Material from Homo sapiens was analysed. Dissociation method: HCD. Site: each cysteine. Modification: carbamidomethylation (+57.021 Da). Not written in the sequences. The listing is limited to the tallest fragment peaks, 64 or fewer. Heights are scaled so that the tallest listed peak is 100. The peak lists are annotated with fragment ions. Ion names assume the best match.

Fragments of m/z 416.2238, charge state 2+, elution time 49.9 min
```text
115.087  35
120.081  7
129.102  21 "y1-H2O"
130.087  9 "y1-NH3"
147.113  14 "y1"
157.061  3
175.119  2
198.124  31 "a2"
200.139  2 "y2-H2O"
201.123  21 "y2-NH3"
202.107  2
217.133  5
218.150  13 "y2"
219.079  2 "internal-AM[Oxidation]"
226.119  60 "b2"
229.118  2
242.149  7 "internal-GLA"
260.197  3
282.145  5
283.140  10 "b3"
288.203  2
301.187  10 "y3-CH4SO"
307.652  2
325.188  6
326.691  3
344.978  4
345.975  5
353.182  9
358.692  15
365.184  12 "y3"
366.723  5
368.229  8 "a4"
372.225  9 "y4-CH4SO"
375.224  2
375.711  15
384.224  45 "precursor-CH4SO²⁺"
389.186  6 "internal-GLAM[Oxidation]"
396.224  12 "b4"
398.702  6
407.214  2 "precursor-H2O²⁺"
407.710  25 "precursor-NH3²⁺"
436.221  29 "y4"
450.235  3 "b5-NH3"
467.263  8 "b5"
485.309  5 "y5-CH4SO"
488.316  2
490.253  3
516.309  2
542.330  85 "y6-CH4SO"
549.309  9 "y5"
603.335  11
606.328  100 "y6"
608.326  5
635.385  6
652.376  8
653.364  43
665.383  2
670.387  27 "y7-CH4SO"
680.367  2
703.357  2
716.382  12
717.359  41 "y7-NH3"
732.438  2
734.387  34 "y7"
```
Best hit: PQGLAM[Oxidation]AK [confident, 99%]
Molecular formula: C35H62N10O11S | Calculated monoisotopic mass: 830.4320 Da | Mass error: +1.2 ppm | Organism: Homo sapiens | Precursor neutral mass: 830.433 Da | Residues whose order the peaks leave open: none